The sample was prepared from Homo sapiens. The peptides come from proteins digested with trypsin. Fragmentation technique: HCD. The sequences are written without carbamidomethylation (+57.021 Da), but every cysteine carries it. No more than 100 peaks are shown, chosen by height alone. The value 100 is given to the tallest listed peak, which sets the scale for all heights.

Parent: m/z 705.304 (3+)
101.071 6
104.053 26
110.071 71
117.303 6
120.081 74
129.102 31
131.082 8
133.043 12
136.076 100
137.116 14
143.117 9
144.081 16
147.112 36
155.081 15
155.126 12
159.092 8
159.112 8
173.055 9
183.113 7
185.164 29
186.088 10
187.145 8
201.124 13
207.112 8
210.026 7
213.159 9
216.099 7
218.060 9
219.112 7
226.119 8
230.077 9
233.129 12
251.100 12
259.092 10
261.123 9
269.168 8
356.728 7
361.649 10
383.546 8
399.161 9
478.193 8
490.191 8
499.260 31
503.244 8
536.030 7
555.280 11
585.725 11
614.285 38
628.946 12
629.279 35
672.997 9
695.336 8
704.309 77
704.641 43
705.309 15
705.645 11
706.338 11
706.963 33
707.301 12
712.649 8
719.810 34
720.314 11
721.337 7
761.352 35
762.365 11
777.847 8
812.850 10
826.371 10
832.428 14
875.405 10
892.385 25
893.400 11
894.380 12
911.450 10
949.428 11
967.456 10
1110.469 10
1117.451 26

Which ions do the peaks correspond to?
147.112 is y1 +K, 131.082 is y2^2+ +N, 499.260 is y4 +HT, 614.285 is y5 +D, 761.352 is y6 +F, 892.385 is y7 +M, 503.244 is y8^2+ +L, 719.810 is y12^2+, 812.850 is y14^2+ +SV, 894.380 is y15^2+ +Y, 628.946 is y16^3+ +P, 173.055 is b2 +GN[Deamidated], 230.077 is b3 +G, 490.191 is b5 +PY, 129.102 is y1-18, 155.081 is int(GP), 216.099 is int(TN), 218.060 is int(GC), 233.129 is int(PY-28), 251.100 is int(YS), 261.123 is int(PY), 104.053 is imm M, 110.071 is imm H, 120.081 is imm F, 133.043 is imm C(cam), 136.076 is imm Y, 720.314 is y12^2+ M+1

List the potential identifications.
GN[Deamidated]GPYSVGCTDLMFDHTNK (99%)